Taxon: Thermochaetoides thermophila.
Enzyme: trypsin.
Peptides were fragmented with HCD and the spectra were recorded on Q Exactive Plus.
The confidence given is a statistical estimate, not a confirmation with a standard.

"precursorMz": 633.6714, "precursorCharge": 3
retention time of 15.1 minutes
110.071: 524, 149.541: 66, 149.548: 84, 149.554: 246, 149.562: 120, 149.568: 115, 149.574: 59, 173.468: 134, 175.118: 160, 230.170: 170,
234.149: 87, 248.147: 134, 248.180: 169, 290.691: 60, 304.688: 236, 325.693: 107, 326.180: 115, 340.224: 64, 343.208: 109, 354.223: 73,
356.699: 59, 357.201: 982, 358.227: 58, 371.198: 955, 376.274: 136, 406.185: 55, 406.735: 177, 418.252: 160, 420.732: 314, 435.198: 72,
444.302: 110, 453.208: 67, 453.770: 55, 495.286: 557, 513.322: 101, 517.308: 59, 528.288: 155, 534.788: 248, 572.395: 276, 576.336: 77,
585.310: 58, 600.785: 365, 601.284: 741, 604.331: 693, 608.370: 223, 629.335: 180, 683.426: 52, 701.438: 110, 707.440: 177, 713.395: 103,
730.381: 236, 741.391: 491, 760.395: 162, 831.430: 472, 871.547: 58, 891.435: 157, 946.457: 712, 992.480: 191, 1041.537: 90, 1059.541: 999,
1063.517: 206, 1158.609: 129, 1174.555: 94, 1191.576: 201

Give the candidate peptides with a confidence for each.
(tmt)-ITC(cam)HVLDTTTGQPAR [near certain, 99%]

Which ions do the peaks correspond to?
175.118 = y1, 343.208 = y3, 528.288 = y5, 629.335 = y6, 730.381 = y7, 831.430 = y8, 946.457 = y9, 1059.541 = y10, 1158.609 = y11, 444.302 = b2, 604.331 = b3, 741.391 = b4, 371.198 = b4²⁺, 420.732 = b5²⁺, 534.788 = b7²⁺, 585.310 = b8²⁺, 326.180 = y3-NH3, 1041.537 = y10-H2O, 576.336 = a3, 713.395 = a4, 110.071 = immonium H, 230.170 = whole tag

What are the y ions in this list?
y1, y3, y5, y6, y7, y8, y9, y10 and y11.

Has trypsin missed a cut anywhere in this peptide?
There are none.